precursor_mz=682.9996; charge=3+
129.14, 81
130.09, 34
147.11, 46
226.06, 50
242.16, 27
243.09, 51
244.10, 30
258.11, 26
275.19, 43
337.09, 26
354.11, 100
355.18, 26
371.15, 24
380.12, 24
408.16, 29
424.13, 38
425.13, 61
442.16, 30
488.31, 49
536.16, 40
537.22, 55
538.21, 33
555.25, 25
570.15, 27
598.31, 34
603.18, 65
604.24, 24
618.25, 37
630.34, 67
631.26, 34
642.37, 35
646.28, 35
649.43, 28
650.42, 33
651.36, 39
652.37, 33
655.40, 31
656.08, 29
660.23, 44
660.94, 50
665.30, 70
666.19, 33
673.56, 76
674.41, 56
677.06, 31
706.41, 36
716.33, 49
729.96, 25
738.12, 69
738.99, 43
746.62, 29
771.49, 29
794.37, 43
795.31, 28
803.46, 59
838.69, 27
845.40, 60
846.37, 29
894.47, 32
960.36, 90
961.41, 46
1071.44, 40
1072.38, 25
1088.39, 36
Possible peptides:
1. QNQALQEM(+15.99)QDELDNVKK: firm, 99%
Mods: oxidation on M8
Molecular formula: C83H139N25O33S
Explained intensity: 40%
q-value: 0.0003
Measured neutral mass: 2045.977 Da
Fragment ions:
* 147.11 = y1
* 243.09 = b2
* 258.11 = y2-NH3
* 275.19 = y2
* 371.15 = b3
* 424.13 = b4-H2O
* 442.16 = b4
* 488.31 = y4
* 537.22 = b5-H2O
* 555.25 = b5
* 603.18 = y5
* 604.24 = y5 M+1
* 618.25 = y10++
* 665.30 = b6-H2O
* 677.06 = prec-H2O+++
* 716.33 = y6
* 746.62 = y12++
* 771.49 = b13-H2O++
* 794.37 = b7-H2O or y13-H2O++
* 803.46 = y13++
* 838.69 = y14++
* 845.40 = y7
* 846.37 = y7 M+1
* 960.36 = y8 or y16++
* 1088.39 = y9

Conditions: The sample was sourced from Exaiptasia diaphana. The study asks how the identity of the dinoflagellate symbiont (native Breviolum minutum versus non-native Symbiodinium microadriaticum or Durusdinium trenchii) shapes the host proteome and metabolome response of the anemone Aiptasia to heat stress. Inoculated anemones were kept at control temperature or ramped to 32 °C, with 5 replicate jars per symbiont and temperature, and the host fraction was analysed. Conditions of this sample: material: host tissue fraction (symbionts removed). Enzyme used for proteolysis: trypsin. The instrument in this experiment was Orbitrap Fusion Lumos; ions were fragmented by HCD. Fragment masses are of low resolution, good to about 0.5 m/z.